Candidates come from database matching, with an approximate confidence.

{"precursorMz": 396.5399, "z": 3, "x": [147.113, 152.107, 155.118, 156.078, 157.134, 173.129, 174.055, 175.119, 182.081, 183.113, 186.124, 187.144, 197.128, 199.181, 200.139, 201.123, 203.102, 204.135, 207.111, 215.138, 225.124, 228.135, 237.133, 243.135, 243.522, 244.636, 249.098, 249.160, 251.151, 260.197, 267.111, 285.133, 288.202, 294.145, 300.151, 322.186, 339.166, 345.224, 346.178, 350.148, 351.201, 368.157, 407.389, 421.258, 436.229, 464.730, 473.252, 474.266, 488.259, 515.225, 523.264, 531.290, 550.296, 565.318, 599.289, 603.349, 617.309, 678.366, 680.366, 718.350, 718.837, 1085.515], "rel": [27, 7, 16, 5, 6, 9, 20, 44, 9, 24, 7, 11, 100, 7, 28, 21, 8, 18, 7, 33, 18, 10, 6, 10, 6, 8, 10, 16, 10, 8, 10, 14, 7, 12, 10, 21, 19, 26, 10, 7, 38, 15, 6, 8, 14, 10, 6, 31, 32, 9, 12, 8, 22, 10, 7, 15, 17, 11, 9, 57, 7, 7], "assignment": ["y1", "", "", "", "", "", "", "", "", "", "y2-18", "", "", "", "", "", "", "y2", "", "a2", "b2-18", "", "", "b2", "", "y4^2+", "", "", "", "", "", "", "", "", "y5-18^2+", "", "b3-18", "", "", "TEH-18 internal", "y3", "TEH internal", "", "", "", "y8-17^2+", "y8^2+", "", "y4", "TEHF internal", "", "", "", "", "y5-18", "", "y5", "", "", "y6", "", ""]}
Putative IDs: {"ELNLTEHFGK": "almost certain"}
Chemical formula: C53H82N14O17 | Calculated monoisotopic mass: 1186.5982 Da | Error: -0.3 ppm | Intensity explained: 35% | Bond coverage: 7 of 9 | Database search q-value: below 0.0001 | Taxon: Homo sapiens | Precursor neutral mass: 1186.598 Da | Order not fixed by the main ion series: E1-L2, N3-L4

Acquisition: The sample is from Homo sapiens. Experimental condition: material: cells; extract: streptavidin pull-down of biotinylated proteins. Digest: trypsin. Run on Q Exactive HF. Processing: isotope clusters collapsed and converted to charge 1; other peaks left as measured.